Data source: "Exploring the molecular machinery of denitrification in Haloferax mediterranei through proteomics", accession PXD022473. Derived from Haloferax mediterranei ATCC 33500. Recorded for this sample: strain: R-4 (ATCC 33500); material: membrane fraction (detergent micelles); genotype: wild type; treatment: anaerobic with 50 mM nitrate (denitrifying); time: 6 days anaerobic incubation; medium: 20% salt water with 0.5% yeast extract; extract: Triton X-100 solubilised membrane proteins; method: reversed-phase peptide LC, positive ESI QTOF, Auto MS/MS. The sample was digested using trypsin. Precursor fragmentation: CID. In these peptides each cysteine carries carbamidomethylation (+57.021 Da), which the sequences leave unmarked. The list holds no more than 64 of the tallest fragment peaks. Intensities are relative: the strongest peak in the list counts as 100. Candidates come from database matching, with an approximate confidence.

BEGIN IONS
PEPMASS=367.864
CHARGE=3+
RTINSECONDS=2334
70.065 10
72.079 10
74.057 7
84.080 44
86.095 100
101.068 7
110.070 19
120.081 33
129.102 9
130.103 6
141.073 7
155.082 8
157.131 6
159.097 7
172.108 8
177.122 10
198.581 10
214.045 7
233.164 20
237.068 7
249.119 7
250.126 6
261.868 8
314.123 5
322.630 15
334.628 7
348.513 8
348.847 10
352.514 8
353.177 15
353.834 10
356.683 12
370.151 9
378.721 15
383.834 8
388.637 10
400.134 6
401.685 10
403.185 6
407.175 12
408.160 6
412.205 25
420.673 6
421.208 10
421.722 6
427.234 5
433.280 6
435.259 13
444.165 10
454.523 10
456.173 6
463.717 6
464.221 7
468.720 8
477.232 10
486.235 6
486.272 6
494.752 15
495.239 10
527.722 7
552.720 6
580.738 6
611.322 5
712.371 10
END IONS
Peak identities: 86.10 (immonium L/I), 110.07 (immonium H), 120.08 (immonium F), 233.16 (a2), 356.68 (y6^2), 412.21 (y7-18^2), 421.21 (y7^2), 464.22 (b8^2), 486.24 (y8-17^2), 611.32 (y5), 712.37 (y6)
Suggested sequence: LFETEHLGR - 98%
Mods: none; Monoisotopic mass: 1100.5615 Da; Explained intensity: 34%; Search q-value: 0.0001; Residues the ladder does not order: L1-F2, E5-G8